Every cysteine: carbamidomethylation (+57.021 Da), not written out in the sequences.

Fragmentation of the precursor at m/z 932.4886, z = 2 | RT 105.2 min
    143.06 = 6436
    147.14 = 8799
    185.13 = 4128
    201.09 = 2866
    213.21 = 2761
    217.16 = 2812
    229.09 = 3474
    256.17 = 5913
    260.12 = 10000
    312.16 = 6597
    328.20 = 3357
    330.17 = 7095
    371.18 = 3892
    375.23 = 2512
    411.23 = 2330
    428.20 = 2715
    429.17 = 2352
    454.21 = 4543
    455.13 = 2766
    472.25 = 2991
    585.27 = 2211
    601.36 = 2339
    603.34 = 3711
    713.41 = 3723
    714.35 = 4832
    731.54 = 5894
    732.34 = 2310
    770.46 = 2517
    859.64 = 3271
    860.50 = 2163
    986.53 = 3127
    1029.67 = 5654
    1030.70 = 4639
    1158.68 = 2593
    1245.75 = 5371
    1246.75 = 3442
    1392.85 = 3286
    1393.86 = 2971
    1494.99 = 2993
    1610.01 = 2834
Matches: {"[+43.0058]-VLDTFSEGLKQLDDLK": "90%"}
Precursor error: +0.0 ppm; Explained intensity: 64%; Bond coverage: 12 of 15; Precursor neutral mass: 1862.963 Da; Order not shown by the fragments: G8-K10, L12-D13
Fragment ions: [(143.06, "b1"), (147.14, "y1"), (256.17, "b2"), (260.12, "y2"), (371.18, "b3"), (375.23, "y3"), (454.21, "b4-H2O"), (472.25, "b4"), (585.27, "y5-H2O"), (601.36, "b5-H2O"), (603.34, "y5"), (713.41, "y6-H2O"), (714.35, "y6-NH3"), (731.54, "y6"), (732.34, "y6 13C"), (859.64, "y7 or b15²⁺"), (1029.67, "y9"), (1030.70, "y9 13C"), (1158.68, "y10"), (1245.75, "y11"), (1246.75, "y11 13C"), (1392.85, "y12"), (1393.86, "y12 13C")]

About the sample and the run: Digestion of the proteins employed trypsin. The data were collected using HCD fragmentation. The fragment scans are low resolution (about ±0.5 m/z).